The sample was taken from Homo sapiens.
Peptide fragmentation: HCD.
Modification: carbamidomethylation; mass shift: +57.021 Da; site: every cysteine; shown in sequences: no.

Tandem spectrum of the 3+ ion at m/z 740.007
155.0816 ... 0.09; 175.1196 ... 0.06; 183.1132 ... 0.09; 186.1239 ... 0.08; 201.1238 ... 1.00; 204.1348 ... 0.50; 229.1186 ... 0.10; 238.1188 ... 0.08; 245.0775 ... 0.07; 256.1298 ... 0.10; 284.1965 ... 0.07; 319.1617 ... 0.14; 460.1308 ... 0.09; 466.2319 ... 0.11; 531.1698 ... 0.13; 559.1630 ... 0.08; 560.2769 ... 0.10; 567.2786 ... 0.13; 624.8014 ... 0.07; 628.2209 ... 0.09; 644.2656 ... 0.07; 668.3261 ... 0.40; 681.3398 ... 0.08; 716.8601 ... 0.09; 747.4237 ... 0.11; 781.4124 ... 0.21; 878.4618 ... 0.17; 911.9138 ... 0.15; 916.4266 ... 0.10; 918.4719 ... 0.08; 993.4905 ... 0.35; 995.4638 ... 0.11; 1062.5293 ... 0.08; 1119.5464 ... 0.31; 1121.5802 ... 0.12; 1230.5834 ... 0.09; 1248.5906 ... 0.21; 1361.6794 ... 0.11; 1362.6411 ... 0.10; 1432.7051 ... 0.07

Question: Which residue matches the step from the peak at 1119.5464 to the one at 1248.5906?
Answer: The step is 129.0442; glutamate (E) has residue mass 129.0426 and matches it.

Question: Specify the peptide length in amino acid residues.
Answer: A total of 21 residues.

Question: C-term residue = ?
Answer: Lysine, i.e. K.

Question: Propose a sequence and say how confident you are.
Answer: {"LPCPGTCALEGGSHITTFDGK": "probable"}

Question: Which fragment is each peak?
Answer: y2+ = 204.1348, y6+ = 668.3261, y11+ = 1119.5464, y12+ = 1248.5906, y7+ = 781.4124, y3+ = 319.1617, y5+ = 567.2786, y4+ = 466.2319, y13+ = 1361.6794, y11++ = 560.2769, internal PGT = 256.1298, internal PG = 155.0816, y14++ = 716.8601, y12-H2O+ = 1230.5834, y8+ = 918.4719, y13++ = 681.3398, y10+ = 1062.5293, y2-H2O+ = 186.1239, internal PGT-H2O = 238.1188, y12++ = 624.8014, y14+ = 1432.7051

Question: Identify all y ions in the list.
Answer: y2, y3, y4, y5, y6, y7, y8, y10, y11, y12, y13 and y14.

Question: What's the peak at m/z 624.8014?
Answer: It is y12++ at m/z 624.8014: the last 12 residues (EGGSHITTFDGK), charge 2+.

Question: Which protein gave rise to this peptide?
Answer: Mucin-2 (MUC2, Q02817), residues 385 to 405.